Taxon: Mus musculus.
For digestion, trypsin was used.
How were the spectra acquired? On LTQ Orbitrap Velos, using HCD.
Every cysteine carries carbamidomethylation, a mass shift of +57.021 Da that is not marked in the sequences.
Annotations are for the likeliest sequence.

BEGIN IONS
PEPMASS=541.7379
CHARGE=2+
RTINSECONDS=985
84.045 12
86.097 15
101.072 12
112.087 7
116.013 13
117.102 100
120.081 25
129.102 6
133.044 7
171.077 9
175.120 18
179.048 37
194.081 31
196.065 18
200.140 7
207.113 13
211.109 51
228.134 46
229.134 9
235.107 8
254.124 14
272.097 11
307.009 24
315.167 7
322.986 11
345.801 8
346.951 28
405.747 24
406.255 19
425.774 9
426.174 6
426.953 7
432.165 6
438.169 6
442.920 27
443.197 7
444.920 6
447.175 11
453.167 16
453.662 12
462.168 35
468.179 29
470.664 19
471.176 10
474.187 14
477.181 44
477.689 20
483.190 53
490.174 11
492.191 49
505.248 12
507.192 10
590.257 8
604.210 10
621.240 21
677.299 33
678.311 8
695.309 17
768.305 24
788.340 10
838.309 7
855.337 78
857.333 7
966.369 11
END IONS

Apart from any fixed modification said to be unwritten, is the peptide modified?
None.

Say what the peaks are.
179.048 -> y1, 507.192 -> y4, 621.240 -> y5, 768.305 -> y6, 855.337 -> y7, 228.134 -> b2, 315.167 -> b3, 490.174 -> y4-NH3, 604.210 -> y5-NH3, 838.309 -> y7-NH3, 966.369 -> y8-NH3, 211.109 -> b2-NH3, 200.140 -> a2, 443.197 -> internal-NRGD, 505.248 -> internal-SFNR, 84.045 -> imm Q-NH3, 101.072 -> imm Q, 112.087 -> imm R-NH3, 120.081 -> imm F, 133.044 -> imm C(cam)

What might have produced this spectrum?
  VQSFNRGDC [almost certain, 99%]

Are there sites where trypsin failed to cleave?
The chain stayed uncut after R6, which makes 1.